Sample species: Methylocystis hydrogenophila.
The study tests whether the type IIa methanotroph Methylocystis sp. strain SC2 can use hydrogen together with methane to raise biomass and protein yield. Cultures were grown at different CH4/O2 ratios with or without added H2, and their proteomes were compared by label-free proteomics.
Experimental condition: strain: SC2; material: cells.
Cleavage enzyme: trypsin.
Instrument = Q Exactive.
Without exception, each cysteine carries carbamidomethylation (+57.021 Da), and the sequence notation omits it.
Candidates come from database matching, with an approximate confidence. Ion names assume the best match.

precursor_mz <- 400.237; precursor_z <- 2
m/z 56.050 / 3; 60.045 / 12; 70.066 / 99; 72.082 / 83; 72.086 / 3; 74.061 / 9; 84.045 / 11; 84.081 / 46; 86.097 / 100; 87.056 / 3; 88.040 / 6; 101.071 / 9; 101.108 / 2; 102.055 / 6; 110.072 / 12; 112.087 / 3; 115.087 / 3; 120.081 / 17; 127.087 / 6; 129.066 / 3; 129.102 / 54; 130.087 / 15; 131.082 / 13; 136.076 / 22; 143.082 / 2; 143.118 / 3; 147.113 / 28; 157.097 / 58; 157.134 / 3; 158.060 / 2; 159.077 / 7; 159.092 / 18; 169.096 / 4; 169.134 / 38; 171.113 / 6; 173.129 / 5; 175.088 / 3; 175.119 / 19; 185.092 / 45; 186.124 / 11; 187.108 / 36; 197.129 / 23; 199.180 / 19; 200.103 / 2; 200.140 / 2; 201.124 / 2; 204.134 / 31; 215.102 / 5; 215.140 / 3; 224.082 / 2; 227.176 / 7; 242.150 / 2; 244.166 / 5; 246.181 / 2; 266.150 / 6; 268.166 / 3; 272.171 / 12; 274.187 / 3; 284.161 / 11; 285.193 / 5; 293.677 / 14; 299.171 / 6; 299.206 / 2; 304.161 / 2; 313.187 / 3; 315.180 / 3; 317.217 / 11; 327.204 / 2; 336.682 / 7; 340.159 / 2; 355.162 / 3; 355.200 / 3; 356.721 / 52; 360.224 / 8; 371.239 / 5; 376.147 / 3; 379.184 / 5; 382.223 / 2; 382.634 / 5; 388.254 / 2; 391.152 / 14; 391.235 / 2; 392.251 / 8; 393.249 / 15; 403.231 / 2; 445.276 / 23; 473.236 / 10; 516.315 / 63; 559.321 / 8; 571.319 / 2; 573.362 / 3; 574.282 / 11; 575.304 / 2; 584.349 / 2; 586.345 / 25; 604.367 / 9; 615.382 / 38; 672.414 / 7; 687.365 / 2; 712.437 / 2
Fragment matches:
147.113	y1 +K
204.134	y2 +G
317.217	y3 +I
388.254	y4 +A
445.276	y5 +G
516.315	y6 +A
615.382	y7 +V
712.437	y8 +P
356.721	y8^2
185.092	b2 +SP
284.161	b3 +V
355.200	b4 +A
129.102	y1-H2O
130.087	y1-NH3
186.124	y2-H2O
187.108	y2-NH3
299.206	y3-H2O
266.150	b3-H2O
60.045	a1
157.097	a2
327.204	a4
391.235	parent-H2O^2
101.071	int AG-CO
129.066	int AG
143.118	int VA-CO
169.134	int PV-CO
171.113	int VA
197.129	int PV
200.103	int AGA
242.150	int GAI
268.166	int PVA
299.171	int VAGA
313.187	int AGAI
70.066	P immonium
72.082	V immonium
84.081	K-NH3 immonium
86.097	L/I immonium
101.108	K immonium
Peptide call: SPVAGAIGK (0.99)
Modified residues: none; Explained intensity: 68%; Protein match: Chaperone protein HtpG (htpG, A0ABX6EJZ7); Residues the ladder does not order: none